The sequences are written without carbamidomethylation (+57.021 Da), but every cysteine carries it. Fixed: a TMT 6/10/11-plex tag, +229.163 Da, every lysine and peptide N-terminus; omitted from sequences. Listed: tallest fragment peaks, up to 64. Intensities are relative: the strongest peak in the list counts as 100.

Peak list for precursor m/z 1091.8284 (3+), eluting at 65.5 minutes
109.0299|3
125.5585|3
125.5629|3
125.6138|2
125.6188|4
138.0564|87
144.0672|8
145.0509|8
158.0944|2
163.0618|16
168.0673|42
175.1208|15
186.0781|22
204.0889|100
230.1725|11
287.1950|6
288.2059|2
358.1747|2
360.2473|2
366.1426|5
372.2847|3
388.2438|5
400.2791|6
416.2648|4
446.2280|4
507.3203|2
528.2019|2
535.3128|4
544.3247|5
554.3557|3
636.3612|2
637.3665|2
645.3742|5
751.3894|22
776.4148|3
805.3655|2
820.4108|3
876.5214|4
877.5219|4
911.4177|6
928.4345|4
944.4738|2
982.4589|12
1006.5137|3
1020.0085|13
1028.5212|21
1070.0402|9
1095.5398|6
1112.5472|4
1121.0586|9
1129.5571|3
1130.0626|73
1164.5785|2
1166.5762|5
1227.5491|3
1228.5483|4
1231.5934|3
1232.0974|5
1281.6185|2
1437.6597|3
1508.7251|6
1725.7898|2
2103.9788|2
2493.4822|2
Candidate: GTFTDCALANMTQQIR with an N-glycan of about 1216 Da, composition not settled, taking the precursor as the M+1 isotope peak
Conf.: fairly high
Observed mass: 3272.463 Da
Peak identities: HexNAc fragment oxonium at 138.0564 | HexNAc fragment oxonium at 144.0672 | y1-NH3 at 158.0944 | HexNAc-2H2O oxonium at 168.0673 | y1 at 175.1208 | HexNAc-H2O oxonium at 186.0781 | HexNAc oxonium at 204.0889 | whole tag at 230.1725 | b1 at 287.1950 | y2 at 288.2059 | TQQ internal at 358.1747 | a2 at 360.2473 | HexHexNAc oxonium at 366.1426 | b2 at 388.2438 | y3 at 416.2648 | a3 at 507.3203 | Hex2HexNAc oxonium at 528.2019 | b3 at 535.3128 | y4 at 544.3247 | b4 at 636.3612 | y5 at 645.3742 | b5 at 751.3894 | y6 at 776.4148 | b6 at 911.4177 | y8-NH3 at 944.4738 | b7 at 982.4589 | Y0++ at 1028.5212 | b8 at 1095.5398 | Y1++ at 1130.0626 | b9 at 1166.5762 | Y2++ at 1231.5934 | Y2++ isotope at 1232.0974

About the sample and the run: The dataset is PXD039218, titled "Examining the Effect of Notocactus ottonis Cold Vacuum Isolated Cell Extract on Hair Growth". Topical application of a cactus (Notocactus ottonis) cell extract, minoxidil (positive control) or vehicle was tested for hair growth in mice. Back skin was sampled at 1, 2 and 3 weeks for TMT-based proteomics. The sample: organism: Mus musculus; material: skin; treatment: vehicle (propylene glycol, ethanol, water); time: 1 week; fraction: 4. Peptides were produced with trypsin as the protease. Fragmentation by HCD; spectra measured on Q Exactive.